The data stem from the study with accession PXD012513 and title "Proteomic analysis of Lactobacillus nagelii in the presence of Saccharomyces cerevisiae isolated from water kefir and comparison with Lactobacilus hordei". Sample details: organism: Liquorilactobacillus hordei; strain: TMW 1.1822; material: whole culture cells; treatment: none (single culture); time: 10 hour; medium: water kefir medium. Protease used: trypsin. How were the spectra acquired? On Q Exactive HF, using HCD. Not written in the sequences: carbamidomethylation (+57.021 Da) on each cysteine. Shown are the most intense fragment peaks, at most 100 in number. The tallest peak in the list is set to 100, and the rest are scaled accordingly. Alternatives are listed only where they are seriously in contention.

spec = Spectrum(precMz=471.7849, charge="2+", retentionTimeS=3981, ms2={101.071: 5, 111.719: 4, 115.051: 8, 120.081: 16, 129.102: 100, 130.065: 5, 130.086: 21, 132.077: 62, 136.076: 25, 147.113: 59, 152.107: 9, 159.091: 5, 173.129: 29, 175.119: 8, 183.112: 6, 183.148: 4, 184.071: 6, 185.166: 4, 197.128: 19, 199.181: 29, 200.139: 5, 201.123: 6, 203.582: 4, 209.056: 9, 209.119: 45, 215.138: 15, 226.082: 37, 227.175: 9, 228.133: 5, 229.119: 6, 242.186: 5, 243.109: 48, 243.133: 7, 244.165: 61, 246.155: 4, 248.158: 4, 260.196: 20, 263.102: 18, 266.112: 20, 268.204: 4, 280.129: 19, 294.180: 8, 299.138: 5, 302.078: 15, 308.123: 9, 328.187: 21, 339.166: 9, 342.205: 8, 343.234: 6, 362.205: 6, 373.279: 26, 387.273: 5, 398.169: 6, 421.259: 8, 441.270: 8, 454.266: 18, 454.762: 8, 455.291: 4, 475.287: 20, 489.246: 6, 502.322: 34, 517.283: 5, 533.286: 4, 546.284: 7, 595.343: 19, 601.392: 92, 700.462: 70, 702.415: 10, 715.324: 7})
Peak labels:
imm(Q)	101.071
y1-H2O	129.102
y1-NH3	130.086
y1	147.113
b2-NH3	226.082
y2-H2O	242.186
b2	243.109
y2	260.196
internal-VVE	328.187
internal-VEL	342.205
y3	373.279
internal-VVEL	441.270
y4	502.322
y5	601.392
y6	700.462
Leading candidate: NQVVELLK (0.99)
Formula: C42H75N11O13
Monoisotopic mass: 941.5546 Da
Precursor mass error: +0.7 ppm
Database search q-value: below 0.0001
Neutral mass: 941.555 Da
Order taken from the database: N1-Q2